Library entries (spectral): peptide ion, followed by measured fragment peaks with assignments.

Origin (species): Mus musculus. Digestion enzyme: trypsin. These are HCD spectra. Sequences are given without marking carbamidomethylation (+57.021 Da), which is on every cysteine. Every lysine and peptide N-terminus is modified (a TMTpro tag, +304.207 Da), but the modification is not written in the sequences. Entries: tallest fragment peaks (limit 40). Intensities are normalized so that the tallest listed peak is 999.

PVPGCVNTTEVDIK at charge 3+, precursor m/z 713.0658
  172.108   32
  185.092   53
  201.123   26
  216.098   75 (NT internal)
  224.103   54
  231.098   50 (TE internal)
  281.125   41
  287.117   45
  305.214   51 (intact tag)
  315.112   71 (PGC internal)
  412.254   31
  414.180   29 (VPGC internal)
  451.320   548 (y1)
  473.341   162 (a2)
  501.336   999 (b2)
  528.224   86 (PGCVN internal)
  556.299   40
  564.404   305 (y2)
  565.304   94
  597.817   74
  606.822   53
  611.261   34
  655.410   76 (b4)
  671.842   26
  679.431   471 (y3)
  694.298   28
  724.431   94
  778.500   267 (y4)
  787.446   40 (a5)
  815.441   218 (b5)
  841.352   28
  886.513   28 (a6)
  889.530   27 (y5-18)
  894.486   41
  907.542   140 (y5)
  914.509   238 (b6)
  1008.590   80 (y6)
  1028.552   113 (b7)
  1073.457   37
  1129.599   38 (b8)
Probability correct: 0.99

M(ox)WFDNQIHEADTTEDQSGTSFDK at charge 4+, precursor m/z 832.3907
  120.081   330 (F immonium)
  171.077   122
  207.113   138
  227.066   95
  228.098   92
  244.093   95 (DQ internal)
  451.321   574 (y1)
  452.251   100 (b1)
  566.348   999 (y2)
  638.330   87 (b2)
  696.838   87 (b8^2+)
  697.340   110 (b8^2+ M+1)
  713.416   588 (y3)
  761.360   120 (b9^2+)
  761.861   165 (b9^2+ M+1)
  796.879   85 (b10^2+)
  797.380   152 (b10^2+ M+1)
  800.448   432 (y4)
  822.894   74
  836.428   75 (b4-64)
  854.393   150 (b11^2+)
  854.893   218 (b11^2+ M+1)
  896.412   179
  900.423   114 (b4)
  901.497   79 (y5)
  904.916   84 (b12^2+)
  905.418   150 (b12^2+ M+1)
  937.930   132
  946.436   83 (b13-18^2+)
  946.936   152 (b13-18^2+ M+1)
  955.942   77
  958.517   131 (y6)
  1011.457   111 (b14-17^2+)
  1019.960   112 (b14^2+)
  1020.462   233 (b14^2+ M+1)
  1045.978   136
  1077.472   120 (b15^2+)
  1077.975   315
  1142.004   148
  1255.618   137 (b7)
Probability correct: 0.99

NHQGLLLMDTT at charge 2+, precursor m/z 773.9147
  203.103   59 (y2-18)
  217.082   55 (DT internal)
  221.113   52 (y2)
  227.175   45 (LL internal)
  247.075   33 (MD internal)
  278.662   32
  284.197   35 (GLL internal)
  287.175   69
  299.172   34 (QGL internal)
  318.130   50 (y3-18)
  328.694   36
  342.691   201
  362.689   74
  371.202   692
  405.234   66
  413.747   465
  419.231   58 (b5-17^2+)
  419.258   102 (b1)
  427.744   999 (b5^2+)
  470.289   194
  475.773   60 (b6-17^2+)
  484.286   939 (b6^2+)
  526.832   79
  528.322   70 (a2)
  532.316   33 (b7-17^2+)
  540.829   421 (b7^2+)
  556.317   252 (b2)
  606.348   58 (b8^2+)
  663.862   311 (b9^2+)
  684.376   132 (b3)
  705.381   52 (b10-18^2+)
  714.386   41 (b10^2+)
  741.397   101 (b4)
  764.910   35 (parent-18^2+)
  826.486   85 (a5)
  854.481   218 (b5)
  939.570   41 (a6)
  967.565   188 (b6)
  1080.649   117 (b7)
  1326.719   35 (b9)
Probability correct: 0.99